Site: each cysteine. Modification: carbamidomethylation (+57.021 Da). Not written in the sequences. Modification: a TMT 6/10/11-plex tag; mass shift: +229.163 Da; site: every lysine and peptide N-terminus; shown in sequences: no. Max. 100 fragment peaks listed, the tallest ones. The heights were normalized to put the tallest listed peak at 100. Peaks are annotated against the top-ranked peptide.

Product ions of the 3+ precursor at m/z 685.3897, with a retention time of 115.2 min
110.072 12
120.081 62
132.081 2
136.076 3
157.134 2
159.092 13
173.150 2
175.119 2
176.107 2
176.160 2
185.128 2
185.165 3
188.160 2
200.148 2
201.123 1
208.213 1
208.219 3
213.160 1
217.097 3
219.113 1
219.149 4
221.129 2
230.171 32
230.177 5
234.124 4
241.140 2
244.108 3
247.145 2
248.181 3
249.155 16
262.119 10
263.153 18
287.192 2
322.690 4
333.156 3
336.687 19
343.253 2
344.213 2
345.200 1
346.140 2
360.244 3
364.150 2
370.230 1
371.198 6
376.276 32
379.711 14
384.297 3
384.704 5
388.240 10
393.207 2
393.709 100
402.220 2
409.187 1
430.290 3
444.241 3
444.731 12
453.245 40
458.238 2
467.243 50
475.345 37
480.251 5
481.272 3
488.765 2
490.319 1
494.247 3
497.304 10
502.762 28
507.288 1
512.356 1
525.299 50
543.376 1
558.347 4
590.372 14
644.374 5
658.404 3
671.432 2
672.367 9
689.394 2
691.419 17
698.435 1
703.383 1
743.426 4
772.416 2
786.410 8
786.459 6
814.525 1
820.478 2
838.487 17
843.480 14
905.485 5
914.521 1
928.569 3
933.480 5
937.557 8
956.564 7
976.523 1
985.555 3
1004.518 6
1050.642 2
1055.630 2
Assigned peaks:
b5(2+): 393.709
F immonium: 120.081
b6(2+): 467.243
b3: 525.299
y2: 475.345
y1: 376.276
whole tag: 230.171
b7(2+): 502.762
b4(2+): 336.687
b3(2+): 263.153
y5: 838.487
y4: 691.419
y3: 590.372
H immonium: 110.072
a3: 497.304
b2: 388.240
internal-FN: 262.119
b4: 672.367
y6: 937.557
b5: 786.410
b7: 1004.518
b5-H2O(2+): 384.704
b6: 933.480
a4: 644.374
a6: 905.485
internal-FN-CO: 234.124
internal-VF-CO: 219.149
internal-NFA: 333.156
b7-NH3(2+): 494.247
internal-IV-CO: 185.165
a2: 360.244
b6-H2O(2+): 458.238
y7: 1050.642
internal-FTD: 364.150
y5-H2O: 820.478
b1: 287.192
internal-AI-CO: 157.134
internal-AI: 185.128
internal-FTD-H2O: 346.140
internal-VF: 247.145
b3-H2O: 507.288
internal-FNF: 409.187
internal-FA: 219.113
internal-IV: 213.160
a7: 976.523
b2-H2O: 370.230
Best hit: GTHFNFAIVFTDVK
Chance of being right: 0.99
Alternative assignments: none
Elemental formula: C92[13C]8H150N20[15N]2O24
Calculated mass: 2053.1402 Da
Precursor error: +3.4 ppm
Explained intensity: 72%
Backbone bonds with an ion: 13 of 13
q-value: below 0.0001
Residues the ladder does not order: none

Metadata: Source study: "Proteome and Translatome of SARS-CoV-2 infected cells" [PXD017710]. This sample is of Homo sapiens origin. The proteins had been digested by trypsin. The mass spectrometer used was Q Exactive HF, with HCD as the fragmentation method.